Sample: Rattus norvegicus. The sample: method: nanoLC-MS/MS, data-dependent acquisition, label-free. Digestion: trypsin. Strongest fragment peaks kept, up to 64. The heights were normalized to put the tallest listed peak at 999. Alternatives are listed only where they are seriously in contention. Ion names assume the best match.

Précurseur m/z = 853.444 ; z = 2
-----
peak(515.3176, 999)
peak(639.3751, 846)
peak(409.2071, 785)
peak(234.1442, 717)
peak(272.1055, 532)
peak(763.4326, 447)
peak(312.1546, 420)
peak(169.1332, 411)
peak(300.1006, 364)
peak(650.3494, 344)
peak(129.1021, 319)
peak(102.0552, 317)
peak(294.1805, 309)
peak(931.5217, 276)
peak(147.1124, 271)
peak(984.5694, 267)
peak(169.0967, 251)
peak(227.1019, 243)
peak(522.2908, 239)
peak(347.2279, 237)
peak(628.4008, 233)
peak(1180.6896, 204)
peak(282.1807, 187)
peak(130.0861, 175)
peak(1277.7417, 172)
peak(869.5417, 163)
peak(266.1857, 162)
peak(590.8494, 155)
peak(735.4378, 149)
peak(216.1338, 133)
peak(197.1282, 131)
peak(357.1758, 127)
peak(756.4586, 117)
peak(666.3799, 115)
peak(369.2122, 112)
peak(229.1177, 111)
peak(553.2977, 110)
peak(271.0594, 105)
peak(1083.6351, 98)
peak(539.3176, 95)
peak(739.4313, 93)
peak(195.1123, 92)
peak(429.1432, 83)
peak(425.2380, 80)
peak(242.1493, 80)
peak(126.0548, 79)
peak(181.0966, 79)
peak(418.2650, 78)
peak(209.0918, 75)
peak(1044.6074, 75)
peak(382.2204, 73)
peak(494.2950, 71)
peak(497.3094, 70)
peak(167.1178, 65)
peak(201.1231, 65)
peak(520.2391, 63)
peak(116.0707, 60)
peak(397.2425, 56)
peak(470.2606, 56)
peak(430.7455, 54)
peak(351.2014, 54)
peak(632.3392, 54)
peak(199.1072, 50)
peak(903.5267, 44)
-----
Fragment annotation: 102.0552 immonium E, 129.1021 y1-H2O, 130.0861 y1-NH3, 147.1124 y1, 167.1178 int(PP-CO), 169.0967 int(PA), 169.1332 int(PV-CO), 195.1123 int(PP), 197.1282 int(PV), 199.1072 int(EP-CO), 201.1231 int(LS), 209.0918 int(EP-H2O), 216.1338 y2-H2O, 227.1019 int(EP), 229.1177 int(VE), 234.1442 y2, 242.1493 int(IQ), 272.1055 a3, 282.1807 int(LPA), 294.1805 int(PPV), 300.1006 b3, 312.1546 int(PVD), 347.2279 y3, 357.1758 int(DIQ), 369.2122 int(PALS), 409.2071 int(PPVD), 418.2650 y4, 425.2380 int(PVDI), 429.1432 b4, 470.2606 int(DIQL), 497.3094 y5-H2O, 515.3176 y5, 522.2908 int(PPVDI), 553.2977 int(PVDIQ), 590.8494 y11²⁺, 628.4008 y6, 639.3751 y12²⁺, 650.3494 int(PPVDIQ), 666.3799 int(PVDIQL), 739.4313 y7-NH3, 756.4586 y7, 869.5417 y8, 984.5694 y9, 1083.6351 y10, 1180.6896 y11, 1277.7417 y12
Candidate: C(pyrocam)GVEPPVDIQLPALSK, 70%
Observed mass: 1704.873 Da